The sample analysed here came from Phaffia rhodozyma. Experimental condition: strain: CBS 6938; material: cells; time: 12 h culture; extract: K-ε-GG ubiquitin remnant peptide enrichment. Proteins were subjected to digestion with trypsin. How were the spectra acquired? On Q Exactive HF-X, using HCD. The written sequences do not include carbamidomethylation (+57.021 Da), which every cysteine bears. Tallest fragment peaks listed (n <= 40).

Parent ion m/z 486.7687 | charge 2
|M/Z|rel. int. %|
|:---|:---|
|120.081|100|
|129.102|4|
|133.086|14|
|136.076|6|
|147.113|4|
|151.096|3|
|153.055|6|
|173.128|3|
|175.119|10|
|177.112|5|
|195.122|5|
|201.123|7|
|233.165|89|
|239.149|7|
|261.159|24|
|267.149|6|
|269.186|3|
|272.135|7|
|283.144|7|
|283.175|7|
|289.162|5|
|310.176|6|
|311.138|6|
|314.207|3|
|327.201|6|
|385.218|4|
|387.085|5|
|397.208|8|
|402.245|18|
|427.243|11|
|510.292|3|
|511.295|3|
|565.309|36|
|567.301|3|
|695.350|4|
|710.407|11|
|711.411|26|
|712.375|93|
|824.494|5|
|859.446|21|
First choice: LFFYLNR (0.99)
Backbone bonds with an ion: 6 of 6
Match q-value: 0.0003
Interpreted peaks:
m/z 120.081: immonium F
m/z 712.375: y5+
m/z 233.165: a2+
m/z 565.309: y4+
m/z 261.159: b2+
m/z 859.446: y6+
m/z 402.245: y3+
m/z 175.119: y1+
m/z 272.135: y2-NH3+
m/z 283.144: int. FY-CO
m/z 136.076: immonium Y
m/z 311.138: int. FY
m/z 289.162: y2+
m/z 385.218: y3-NH3+
m/z 695.350: y5-NH3+